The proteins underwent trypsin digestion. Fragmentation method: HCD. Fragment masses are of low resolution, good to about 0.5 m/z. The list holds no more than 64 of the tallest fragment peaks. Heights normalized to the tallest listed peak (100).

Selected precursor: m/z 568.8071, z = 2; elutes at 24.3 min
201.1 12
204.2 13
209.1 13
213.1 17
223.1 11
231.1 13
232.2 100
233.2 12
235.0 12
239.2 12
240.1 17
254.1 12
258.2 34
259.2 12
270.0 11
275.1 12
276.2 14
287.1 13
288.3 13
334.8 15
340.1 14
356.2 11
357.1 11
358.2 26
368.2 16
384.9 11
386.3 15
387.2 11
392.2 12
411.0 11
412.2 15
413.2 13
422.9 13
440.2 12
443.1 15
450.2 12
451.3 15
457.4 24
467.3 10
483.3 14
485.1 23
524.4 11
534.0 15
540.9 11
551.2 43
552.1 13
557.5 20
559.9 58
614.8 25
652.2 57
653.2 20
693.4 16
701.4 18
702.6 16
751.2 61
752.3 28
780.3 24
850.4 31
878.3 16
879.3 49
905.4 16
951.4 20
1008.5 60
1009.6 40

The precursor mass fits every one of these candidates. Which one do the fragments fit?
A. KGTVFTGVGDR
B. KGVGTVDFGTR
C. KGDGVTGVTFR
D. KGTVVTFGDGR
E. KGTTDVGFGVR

Select D (KGTVVTFGDGR). Looking at matched b and y ions, we get 6 for A, 4 for B, 6 for C, 12 for D and 4 for E.

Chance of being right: 0.99
Ions assigned: 232.2 = y2+ | 270.0 = b3-NH3+ | 276.2 = y5++ | 287.1 = b3+ | 358.2 = a4+ | 368.2 = b4-H2O+ | 386.3 = b4+ | 467.3 = b5-H2O+ or y9-H2O++ | 551.2 = y5+ | 552.1 = y5+ M+1 | 559.9 = prec-H2O++ | 652.2 = y6+ | 653.2 = y6+ M+1 | 751.2 = y7+ | 752.3 = y7+ M+1 | 850.4 = y8+ | 905.4 = b9+ | 951.4 = y9+ | 1008.5 = y10+ | 1009.6 = y10+ M+1